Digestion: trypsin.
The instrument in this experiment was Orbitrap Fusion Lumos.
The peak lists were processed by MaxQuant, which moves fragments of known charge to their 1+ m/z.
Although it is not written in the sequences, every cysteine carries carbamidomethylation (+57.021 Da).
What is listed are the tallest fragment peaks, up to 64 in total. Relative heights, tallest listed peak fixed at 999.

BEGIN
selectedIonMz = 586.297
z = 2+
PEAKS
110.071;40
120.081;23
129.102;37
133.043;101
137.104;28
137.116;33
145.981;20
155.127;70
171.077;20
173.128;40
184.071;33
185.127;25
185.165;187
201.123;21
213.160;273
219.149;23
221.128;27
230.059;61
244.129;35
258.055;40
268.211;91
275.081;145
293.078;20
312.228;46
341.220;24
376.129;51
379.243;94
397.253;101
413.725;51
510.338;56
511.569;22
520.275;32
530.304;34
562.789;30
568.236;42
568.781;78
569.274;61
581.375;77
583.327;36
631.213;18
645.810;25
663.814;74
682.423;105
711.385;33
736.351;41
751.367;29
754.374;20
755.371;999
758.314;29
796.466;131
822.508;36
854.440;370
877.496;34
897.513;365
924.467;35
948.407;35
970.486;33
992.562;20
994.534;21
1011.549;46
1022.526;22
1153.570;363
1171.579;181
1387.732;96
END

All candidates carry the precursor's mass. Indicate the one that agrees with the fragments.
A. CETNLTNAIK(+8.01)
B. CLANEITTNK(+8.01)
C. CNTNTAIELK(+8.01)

C
Matches among the b and y ions: 3 for A, 2 for B and 11 for C.

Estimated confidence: 99%
Peak identities:
- y(1), 155.127
- y(2), 268.211
- y(3), 397.253
- y(4), 510.338
- y(5), 581.375
- y(6), 682.423
- y(7), 796.466
- y(8), 897.513
- y(9), 1011.549
- b(2), 275.081
- b(3), 376.129
- y(1)-H2O, 137.116
- y(3)-H2O, 379.243
- y(9)-NH3, 994.534
- b(2)-NH3, 258.055
- b(7)-NH3, 758.314
- a(1), 133.043
- p, 1171.579